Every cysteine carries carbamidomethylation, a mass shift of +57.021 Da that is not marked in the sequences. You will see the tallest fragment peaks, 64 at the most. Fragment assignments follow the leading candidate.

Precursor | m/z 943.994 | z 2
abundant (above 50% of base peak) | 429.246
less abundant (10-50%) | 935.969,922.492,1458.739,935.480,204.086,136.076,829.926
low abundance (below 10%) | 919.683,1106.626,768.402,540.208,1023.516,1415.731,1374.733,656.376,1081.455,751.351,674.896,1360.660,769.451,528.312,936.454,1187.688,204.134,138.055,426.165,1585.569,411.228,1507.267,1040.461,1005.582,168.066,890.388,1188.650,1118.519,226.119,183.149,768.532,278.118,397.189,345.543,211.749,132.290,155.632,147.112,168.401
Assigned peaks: y1 = 147.112, y2 = 204.134, y4 = 429.246, y5 = 528.312, y6 = 656.376, y7 = 769.451, y9 = 1005.582, y10 = 1106.626, b2 = 278.118, b4 = 540.208, b9 = 1118.519, b12 = 1458.739, a3 = 397.189, precursor-NH3^2 = 935.480, internal PQ = 226.119, internal YFD = 426.165, imm. Y = 136.076
Suggested sequence: [Carbamyl]-AYFDLQTHVIQVPQGK
Chance of being right: 99%
Theoretical neutral mass: 1885.9686 Da
Backbone bonds with an ion: 10 of 15
Organism: Homo sapiens
Residues the ladder does not order: A1-Y2, F3-D4, L5-Q6, H8-V9, P13-Q14

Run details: Biological source: Homo sapiens. Recorded for this sample: strain: U2OS; treatment: hydroxyurea; time: 2 h; extract: His10-SUMO-2 conjugate purification (denaturing). Digested with trypsin. Dissociation method: HCD.